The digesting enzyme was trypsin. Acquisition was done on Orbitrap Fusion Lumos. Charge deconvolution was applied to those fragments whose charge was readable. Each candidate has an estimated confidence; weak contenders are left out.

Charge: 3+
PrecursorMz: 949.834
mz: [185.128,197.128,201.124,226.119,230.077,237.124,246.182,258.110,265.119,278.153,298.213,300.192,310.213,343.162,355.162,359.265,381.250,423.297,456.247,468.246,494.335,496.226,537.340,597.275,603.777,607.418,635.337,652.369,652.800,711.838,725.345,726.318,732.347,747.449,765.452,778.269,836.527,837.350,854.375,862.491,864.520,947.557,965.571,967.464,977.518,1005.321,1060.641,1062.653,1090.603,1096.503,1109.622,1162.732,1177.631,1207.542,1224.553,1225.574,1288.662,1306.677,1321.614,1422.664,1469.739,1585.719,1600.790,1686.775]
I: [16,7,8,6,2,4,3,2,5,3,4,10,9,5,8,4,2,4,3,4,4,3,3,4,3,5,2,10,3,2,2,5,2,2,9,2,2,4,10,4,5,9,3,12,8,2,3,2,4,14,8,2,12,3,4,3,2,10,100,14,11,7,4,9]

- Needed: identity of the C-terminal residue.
  K, lysine.

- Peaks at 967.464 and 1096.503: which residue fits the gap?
  That is a gap of 129.039, so it matches glutamate (E) (residue mass 129.043).

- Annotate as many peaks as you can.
  - y2, 278.153
- y4, 496.226
- y5, 597.275
- y6, 726.318
- y7, 854.375
- y8, 967.464
- y9, 1096.503
- y10, 1224.553
- y11, 1321.614
- y12, 1422.664
- y12 2+, 711.838
- y13, 1585.719
- y14, 1686.775
- b2, 185.128
- b3, 298.213
- b5, 494.335
- b6, 607.418
- b10, 1062.653
- y7-NH3, 837.350
- y10-NH3, 1207.542
- y10-H2O 2+, 603.777
- y11-NH3 2+, 652.800
- internal PV, 197.128
- internal VT, 201.124
- internal PQ, 226.119
- internal ND, 230.077
- internal TY-CO, 237.124
- internal QE, 258.110
- internal TY, 265.119
- internal LPV, 310.213
- internal LND, 343.162
- internal PQE, 355.162
- internal ILPV, 423.297
- internal ILND, 456.247
- internal PQEI, 468.246
- internal PVILN, 537.340
- internal PVILND, 652.369
- internal PQEIQE, 725.345

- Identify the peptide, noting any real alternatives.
  AILPVILNDLVTYTPQEIQETSMMK
Conf.: confident
Also possible: -

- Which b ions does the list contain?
  b2, b3, b5, b6 and b10.

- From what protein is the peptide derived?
  Exportin-T (LOS1, P33418), residues 933 to 957.

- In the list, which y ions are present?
  y2, y4, y5, y6, y7, y8, y9, y10, y11, y12, y13 and y14.